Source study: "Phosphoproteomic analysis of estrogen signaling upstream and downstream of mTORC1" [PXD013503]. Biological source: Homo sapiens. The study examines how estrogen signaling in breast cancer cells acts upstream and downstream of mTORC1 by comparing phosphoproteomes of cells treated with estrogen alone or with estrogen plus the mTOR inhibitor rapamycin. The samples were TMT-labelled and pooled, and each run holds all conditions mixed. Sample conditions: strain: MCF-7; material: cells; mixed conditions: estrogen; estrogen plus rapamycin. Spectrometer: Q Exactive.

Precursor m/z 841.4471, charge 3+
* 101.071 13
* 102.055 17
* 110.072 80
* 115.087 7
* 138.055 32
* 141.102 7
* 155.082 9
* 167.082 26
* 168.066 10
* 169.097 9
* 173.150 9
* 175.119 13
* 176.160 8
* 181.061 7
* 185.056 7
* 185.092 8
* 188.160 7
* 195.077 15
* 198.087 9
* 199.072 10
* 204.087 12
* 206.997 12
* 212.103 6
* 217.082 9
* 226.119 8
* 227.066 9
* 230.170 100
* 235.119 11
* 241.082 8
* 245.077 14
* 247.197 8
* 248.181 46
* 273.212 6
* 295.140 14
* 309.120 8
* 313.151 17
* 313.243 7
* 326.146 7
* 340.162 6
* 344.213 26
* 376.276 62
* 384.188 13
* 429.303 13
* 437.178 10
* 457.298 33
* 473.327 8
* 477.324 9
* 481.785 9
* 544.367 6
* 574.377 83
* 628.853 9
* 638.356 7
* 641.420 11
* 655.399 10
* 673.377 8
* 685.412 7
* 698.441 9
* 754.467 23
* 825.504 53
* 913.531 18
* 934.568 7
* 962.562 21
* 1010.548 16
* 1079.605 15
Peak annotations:
376.28	y1 +K[TMT6plex]
477.32	y2 +T
574.38	y3 +P
913.53	y6 +PNQ
344.21	b1 +[TMT6plex]-N
457.30	b2 +L
655.40	b4 +PT
754.47	b5 +V
825.50	b6 +A
962.56	b7 +H
481.79	b7^2+
673.38	b11^2+
685.41	y4-NH3
1079.61	y8-H3PO4
628.85	b10-H2O^2+
429.30	a2
934.57	a7
141.10	internal AP-CO
167.08	internal PS-H2O
169.10	internal AP
185.09	internal PS
212.10	internal PN
226.12	internal QP
235.12	internal HP
295.14	internal PSQ-H2O
313.15	internal PSQ
340.16	internal PNQ
384.19	internal PSQA
101.07	Imm-Q
110.07	Imm-H
230.17	cleaved tag
Ranked matches:
* [TMT6plex]-NLPTVAHPSQAPS[Phospho]PNQPTK[TMT6plex] 95%
PTMs: a TMT 6/10/11-plex tag on the N-terminus, phosphorylation on S13 and a TMT 6/10/11-plex tag on K19; Molecular formula: C102[13C]8H179N28[15N]2O35P; Error: +3.9 ppm; Bonds covered: 11 of 18; Protein match: C-terminal-binding protein 2 (CTBP2, P56545); Protein positions: 416-434